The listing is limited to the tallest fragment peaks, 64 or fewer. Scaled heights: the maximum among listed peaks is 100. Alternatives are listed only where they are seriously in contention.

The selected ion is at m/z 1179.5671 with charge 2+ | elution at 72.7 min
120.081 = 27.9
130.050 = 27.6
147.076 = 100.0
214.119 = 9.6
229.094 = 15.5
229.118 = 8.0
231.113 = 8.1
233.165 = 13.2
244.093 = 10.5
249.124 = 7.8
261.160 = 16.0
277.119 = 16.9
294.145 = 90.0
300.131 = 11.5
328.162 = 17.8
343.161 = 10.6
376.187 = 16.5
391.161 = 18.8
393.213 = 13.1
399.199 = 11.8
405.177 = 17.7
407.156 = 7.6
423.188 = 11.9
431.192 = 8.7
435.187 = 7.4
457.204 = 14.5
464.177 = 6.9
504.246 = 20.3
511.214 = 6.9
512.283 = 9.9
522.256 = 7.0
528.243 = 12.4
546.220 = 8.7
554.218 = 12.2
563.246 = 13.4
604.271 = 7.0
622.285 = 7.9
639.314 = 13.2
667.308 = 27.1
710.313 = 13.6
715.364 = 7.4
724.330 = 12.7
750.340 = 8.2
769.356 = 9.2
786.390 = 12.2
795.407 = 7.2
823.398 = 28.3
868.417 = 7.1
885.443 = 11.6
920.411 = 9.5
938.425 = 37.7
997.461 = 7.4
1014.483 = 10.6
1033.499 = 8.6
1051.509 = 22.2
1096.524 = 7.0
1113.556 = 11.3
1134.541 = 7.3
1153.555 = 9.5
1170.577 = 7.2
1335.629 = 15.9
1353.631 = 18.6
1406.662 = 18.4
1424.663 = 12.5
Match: IFDQYGVDITNSALANNVEFQ
Probability correct: 0.99
Modified residues: none
Theoretical neutral mass: 2357.1176 Da
Precursor mass error: +0.9 ppm
Explained intensity: 77%
Bond coverage: 15 of 20
Termini: one end was not made by the enzyme
Assigned peaks: y1 (147.08); y2 (294.15); b8 (938.43); b7 (823.40); F immonium (120.08); y1-NH3 (130.05); b5 (667.31); b9 (1051.51); b4 (504.25); internal FDQ (391.16); b12 (1353.63); b13-H2O (1406.66); internal NNV (328.16); y3-H2O (405.18); y2-NH3 (277.12); b3 (376.19); b2 (261.16); b12-H2O (1335.63); internal NN (229.09); internal NNVE (457.20); a2 (233.17); a5 (639.31); b6 (724.33); b13 (1424.66); y3 (423.19); internal ANNV (399.20); internal ANN (300.13); internal NVE (343.16); internal DQ (244.09); internal NV (214.12); b8-H2O (920.41); b9-H2O (1033.50); y6 (750.34); internal DI (229.12); internal DQY (407.16); internal YGVD (435.19); b10-H2O (1134.54); a7 (795.41); y4 (522.26); internal DQYG (464.18)

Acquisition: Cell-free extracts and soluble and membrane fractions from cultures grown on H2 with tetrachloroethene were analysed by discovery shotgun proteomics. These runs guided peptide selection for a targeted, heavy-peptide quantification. Cleavage enzyme: trypsin. Instrument used: Orbitrap Exploris 480.